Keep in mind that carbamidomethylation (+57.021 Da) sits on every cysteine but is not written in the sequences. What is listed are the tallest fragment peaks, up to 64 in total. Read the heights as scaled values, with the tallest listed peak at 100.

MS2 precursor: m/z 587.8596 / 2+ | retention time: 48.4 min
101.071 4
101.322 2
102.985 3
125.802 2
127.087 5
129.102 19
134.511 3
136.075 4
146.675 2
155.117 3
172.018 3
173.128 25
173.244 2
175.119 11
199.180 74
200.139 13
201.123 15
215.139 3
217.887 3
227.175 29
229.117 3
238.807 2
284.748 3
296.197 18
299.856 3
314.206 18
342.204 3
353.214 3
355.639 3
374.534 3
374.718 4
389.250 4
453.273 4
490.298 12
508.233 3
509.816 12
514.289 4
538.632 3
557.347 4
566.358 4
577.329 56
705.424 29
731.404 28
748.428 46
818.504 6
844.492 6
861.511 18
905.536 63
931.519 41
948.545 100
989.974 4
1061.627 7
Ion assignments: 948.545 y8, 199.180 a2, 577.329 y5, 748.428 y6, 931.519 y8-NH3, 227.175 b2, 731.404 y6-NH3, 173.128 LS-CO internal, 861.511 y7, 314.206 b3, 296.197 b3-H2O, 201.123 LS internal, 490.298 y4, 175.119 y1, 1061.627 y9, 844.492 y7-NH3, 389.250 y3, 374.718 y6 2+, 215.139 TL internal
Sequence: ILSIK(carb)STTLR, 90%
Molecular formula: C51H95N15O16
Calculated monoisotopic mass: 1173.7081 Da
Mass error: -3.0 ppm
Bond coverage: 8 of 9
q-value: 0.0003
Organism: Mus musculus
Precursor neutral mass: 1173.705 Da
Residues the ladder does not order: T8-L9

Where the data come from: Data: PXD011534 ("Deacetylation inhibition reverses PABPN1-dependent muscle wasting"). Sampled organism(s): Mus musculus. Proteins were proteolysed with trypsin. Tandem mass spectra were obtained on Q Exactive.